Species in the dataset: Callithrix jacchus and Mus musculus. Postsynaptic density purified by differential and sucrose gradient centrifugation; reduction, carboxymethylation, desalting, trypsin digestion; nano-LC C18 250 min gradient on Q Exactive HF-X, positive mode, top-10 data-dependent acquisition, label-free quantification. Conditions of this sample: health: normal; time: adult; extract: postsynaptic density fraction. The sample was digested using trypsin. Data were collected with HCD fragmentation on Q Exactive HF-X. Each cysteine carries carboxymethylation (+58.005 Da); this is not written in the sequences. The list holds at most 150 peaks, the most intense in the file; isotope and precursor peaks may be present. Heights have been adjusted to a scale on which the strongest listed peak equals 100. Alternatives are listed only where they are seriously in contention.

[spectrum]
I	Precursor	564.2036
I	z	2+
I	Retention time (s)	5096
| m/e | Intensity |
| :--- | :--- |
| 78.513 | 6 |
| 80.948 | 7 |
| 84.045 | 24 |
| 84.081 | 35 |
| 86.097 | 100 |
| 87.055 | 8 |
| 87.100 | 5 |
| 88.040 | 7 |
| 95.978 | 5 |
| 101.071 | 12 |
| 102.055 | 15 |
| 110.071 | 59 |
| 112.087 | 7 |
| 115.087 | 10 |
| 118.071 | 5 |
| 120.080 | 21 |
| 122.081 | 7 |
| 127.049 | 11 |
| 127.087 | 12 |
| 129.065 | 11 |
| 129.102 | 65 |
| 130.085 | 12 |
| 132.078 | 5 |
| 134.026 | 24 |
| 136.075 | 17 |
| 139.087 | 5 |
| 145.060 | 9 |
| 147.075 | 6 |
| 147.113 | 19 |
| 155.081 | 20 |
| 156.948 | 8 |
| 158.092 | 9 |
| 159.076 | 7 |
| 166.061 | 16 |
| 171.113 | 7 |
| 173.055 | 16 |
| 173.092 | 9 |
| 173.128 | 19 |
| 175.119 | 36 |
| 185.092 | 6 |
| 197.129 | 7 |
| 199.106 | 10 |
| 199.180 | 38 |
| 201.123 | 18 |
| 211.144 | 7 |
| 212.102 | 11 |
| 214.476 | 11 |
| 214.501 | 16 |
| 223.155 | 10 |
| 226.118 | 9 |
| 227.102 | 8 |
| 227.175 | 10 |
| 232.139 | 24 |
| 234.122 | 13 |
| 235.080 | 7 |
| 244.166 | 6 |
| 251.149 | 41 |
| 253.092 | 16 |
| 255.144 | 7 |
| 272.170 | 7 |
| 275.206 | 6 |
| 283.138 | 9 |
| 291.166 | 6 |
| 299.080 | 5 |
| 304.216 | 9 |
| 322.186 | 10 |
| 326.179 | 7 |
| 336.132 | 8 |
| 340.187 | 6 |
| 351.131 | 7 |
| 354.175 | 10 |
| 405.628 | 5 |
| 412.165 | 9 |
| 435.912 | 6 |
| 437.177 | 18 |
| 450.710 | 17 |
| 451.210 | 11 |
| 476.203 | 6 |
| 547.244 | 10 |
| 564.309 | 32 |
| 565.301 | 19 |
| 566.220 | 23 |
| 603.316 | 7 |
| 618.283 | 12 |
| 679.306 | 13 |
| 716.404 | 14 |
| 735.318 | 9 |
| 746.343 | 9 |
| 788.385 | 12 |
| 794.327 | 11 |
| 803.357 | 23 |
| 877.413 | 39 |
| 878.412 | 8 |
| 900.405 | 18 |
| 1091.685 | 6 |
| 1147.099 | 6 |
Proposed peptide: GDCDLETCR
Estimated confidence: very high
Mods: only the fixed ones | Elemental formula: C41H66N12O21S2 | Monoisotopic mass: 1126.3907 Da | Precursor mass error: +1.7 ppm | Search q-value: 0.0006
Ion assignments:
E-H2O immonium	84.045
L/I immonium	86.097
L/I immonium 13C	87.100
D immonium	88.040
E immonium	102.055
R-NH3 immonium	112.087
a2	145.060
y1-NH3	158.092
b2	173.055
y1	175.119
y2	336.132
y3	437.177
y4	566.220
y5	679.306
y6	794.327